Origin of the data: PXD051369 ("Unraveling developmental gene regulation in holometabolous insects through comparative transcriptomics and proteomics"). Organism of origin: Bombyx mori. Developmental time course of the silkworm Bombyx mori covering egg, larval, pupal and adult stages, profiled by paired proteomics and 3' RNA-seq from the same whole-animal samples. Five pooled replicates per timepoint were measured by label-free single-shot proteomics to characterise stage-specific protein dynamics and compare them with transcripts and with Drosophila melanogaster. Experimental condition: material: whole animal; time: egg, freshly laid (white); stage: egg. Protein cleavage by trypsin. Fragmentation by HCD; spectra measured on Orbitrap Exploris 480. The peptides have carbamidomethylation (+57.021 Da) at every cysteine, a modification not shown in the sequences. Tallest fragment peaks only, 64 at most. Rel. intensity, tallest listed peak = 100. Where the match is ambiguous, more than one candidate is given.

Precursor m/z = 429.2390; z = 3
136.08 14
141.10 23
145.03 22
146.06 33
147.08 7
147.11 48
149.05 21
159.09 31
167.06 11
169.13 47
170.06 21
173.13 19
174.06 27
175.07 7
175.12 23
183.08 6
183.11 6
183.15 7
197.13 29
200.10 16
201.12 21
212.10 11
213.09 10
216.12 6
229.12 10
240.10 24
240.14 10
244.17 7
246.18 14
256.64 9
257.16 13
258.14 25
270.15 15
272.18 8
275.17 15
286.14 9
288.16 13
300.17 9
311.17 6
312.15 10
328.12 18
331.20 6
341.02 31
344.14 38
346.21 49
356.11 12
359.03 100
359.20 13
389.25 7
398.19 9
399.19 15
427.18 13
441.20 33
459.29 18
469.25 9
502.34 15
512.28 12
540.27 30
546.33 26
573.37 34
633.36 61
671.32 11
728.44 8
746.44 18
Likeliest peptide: IDDPVLSSIAQK - confident
Calculated monoisotopic mass: 1284.6925 Da
Order taken from the database: I1-D2
Ions assigned:
mz,ion
147.11,y1
275.17,y2
346.21,y3
459.29,y4
546.33,y5
633.36,y6
746.44,y7
229.12,b2
344.14,b3
441.20,b4
540.27,b5
257.16,y2-H2O
258.14,y2-NH3
728.44,y7-H2O
201.12,a2
270.15,int(LSS-H2O)
288.16,int(LSS)
312.15,int(DPV)
328.12,int(DDP)
359.20,int(SSIA)
427.18,int(DDPV)